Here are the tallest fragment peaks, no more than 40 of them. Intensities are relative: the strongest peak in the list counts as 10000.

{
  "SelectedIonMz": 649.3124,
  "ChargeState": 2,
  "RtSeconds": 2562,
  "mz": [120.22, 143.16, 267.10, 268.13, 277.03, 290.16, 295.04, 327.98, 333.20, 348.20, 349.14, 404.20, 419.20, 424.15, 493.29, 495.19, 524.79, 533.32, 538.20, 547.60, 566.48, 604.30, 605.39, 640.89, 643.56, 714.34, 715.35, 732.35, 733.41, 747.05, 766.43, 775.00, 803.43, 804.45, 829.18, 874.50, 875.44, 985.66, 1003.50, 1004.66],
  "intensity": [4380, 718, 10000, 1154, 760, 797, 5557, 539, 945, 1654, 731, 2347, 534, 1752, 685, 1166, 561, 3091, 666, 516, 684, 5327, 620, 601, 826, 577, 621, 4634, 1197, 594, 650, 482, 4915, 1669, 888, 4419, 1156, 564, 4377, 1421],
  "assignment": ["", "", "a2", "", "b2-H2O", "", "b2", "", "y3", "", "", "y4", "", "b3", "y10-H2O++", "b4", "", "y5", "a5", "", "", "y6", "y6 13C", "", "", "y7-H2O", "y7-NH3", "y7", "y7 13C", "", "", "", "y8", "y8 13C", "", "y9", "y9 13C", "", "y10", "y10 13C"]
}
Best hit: FFEAAQAEASAR (0.99)
Mods: none
Formula: C57H84N16O19
Calculated monoisotopic mass: 1296.6099 Da
Explained intensity: 77%
Bond coverage: 8 of 11
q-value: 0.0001
Observed mass: 1296.610 Da
Residues whose order the peaks leave open: S10-R12

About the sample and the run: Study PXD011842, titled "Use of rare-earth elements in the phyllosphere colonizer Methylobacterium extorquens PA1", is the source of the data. Taxon: Methylorubrum extorquens PA1. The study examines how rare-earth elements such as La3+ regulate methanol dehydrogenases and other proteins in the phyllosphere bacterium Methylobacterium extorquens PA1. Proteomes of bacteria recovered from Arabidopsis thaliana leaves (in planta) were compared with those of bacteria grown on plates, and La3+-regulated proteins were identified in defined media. Sample details: strain: PA1; material: bacterial cells; setting: in planta (Arabidopsis thaliana phyllosphere). Proteins were proteolysed with trypsin. Acquired on Orbitrap Fusion with HCD. MS2 resolution: low (0.5 m/z tolerance).